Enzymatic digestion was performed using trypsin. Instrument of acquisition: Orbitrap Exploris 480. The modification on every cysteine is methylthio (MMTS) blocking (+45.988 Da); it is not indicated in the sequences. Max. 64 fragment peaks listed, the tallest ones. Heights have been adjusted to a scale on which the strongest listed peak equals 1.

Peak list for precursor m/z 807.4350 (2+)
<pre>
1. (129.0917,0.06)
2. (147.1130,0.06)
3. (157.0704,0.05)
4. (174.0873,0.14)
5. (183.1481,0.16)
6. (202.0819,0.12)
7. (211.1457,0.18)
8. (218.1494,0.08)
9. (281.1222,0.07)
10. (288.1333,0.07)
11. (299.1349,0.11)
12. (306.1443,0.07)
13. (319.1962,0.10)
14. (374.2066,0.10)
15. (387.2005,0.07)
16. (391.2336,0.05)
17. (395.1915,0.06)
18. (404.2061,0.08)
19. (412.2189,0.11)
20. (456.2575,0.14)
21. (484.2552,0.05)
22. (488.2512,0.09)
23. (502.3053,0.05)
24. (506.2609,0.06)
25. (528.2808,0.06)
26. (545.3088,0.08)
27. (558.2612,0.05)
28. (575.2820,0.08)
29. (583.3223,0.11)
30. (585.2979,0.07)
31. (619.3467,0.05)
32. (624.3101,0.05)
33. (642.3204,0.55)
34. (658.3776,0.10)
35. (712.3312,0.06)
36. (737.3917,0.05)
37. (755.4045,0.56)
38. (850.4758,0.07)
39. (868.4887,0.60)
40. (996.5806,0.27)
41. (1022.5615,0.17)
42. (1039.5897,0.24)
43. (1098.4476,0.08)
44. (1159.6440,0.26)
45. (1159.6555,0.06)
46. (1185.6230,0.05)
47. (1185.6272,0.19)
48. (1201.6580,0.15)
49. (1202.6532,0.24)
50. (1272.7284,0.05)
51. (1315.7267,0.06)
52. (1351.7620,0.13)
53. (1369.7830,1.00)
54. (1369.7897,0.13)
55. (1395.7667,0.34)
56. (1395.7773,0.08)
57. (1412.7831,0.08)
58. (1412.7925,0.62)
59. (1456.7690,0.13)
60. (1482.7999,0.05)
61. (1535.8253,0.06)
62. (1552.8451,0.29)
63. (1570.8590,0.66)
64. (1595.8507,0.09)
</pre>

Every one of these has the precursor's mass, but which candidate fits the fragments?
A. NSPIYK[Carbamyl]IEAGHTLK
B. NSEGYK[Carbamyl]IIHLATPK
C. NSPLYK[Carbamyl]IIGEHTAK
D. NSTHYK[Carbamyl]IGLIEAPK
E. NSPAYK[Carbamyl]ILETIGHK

C

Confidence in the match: 0.90
Assignments: 147.1130 is y1; 218.1494 is y2; 319.1962 is y3; 456.2575 is y4; 585.2979 is y5; 642.3204 is y6; 755.4045 is y7; 868.4887 is y8; 1039.5897 is y9; 1202.6532 is y10; 1315.7267 is y11; 658.3776 is y11++; 1412.7925 is y12; 202.0819 is b2; 299.1349 is b3; 412.2189 is b4; 575.2820 is b5; 624.3101 is y6-H2O; 737.3917 is y7-H2O; 850.4758 is y8-H2O; 1022.5615 is y9-NH3; 1185.6272 is y10-NH3; 1395.7667 is y12-NH3; 1482.7999 is y13-NH3; 281.1222 is b3-H2O; 395.1915 is b4-NH3; 558.2612 is b5-NH3; 174.0873 is a2; 183.1481 is int. PL-CO; 211.1457 is int. PL; 374.2066 is int. PLY; 545.3088 is int. PLYK[Carbamyl]